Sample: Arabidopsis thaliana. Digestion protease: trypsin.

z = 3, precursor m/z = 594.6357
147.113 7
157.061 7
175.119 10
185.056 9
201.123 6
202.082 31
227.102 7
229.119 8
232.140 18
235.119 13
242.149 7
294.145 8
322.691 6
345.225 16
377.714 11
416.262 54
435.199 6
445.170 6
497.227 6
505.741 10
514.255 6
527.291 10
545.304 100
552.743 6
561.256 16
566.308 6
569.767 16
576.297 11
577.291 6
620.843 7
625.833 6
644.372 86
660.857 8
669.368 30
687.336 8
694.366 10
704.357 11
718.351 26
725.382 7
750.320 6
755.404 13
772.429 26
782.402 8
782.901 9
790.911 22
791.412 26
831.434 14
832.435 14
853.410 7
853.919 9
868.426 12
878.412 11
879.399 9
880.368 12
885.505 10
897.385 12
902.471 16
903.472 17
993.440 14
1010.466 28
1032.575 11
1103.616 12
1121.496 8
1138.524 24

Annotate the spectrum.
545.304 [y5], 644.372 [y6], 416.262 [y4], 202.082 [b2], 669.368 [y12++], 1010.466 [b9], 772.429 [y7], 791.412 [y14++ 13C], 1138.524 [b10], 790.911 [y14++], 232.140 [y2], 345.225 [y3], 569.767 [b10++], 561.256 [b10-NH3++], 993.440 [b9-NH3], 235.119 [internal PH], 755.404 [y7-NH3], 880.368 [b8-NH3], 897.385 [b8], 1103.616 [y10], 1032.575 [y9], 377.714 [y7-H2O++], 527.291 [y5-H2O], 694.366 [internal PHAFLQ], 885.505 [y8], 505.741 [b9++], 175.119 [y1], 782.901 [y14-NH3++ 13C], 185.056 [b2-NH3], 782.402 [y14-NH3++], 1121.496 [b10-NH3], 660.857 [y12-NH3++], 229.119 [internal VE], 725.382 [y13-NH3++], 620.843 [y11++], 227.102 [internal EP], 242.149 [internal LQ], 497.227 [b9-NH3++], 201.123 [internal VE-CO], 566.308 [internal PHAFL], 750.320 [b7], 445.170 [b4], 435.199 [internal EPHA], 322.691 [y6++]

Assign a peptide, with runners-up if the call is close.
SNNEPHAFLQVEALGR (confident, 99%)

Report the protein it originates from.
Protein PAT1 homolog (PAT1, Q0WPK4), residues 451 to 466 (other genes whose proteins hold it: 2).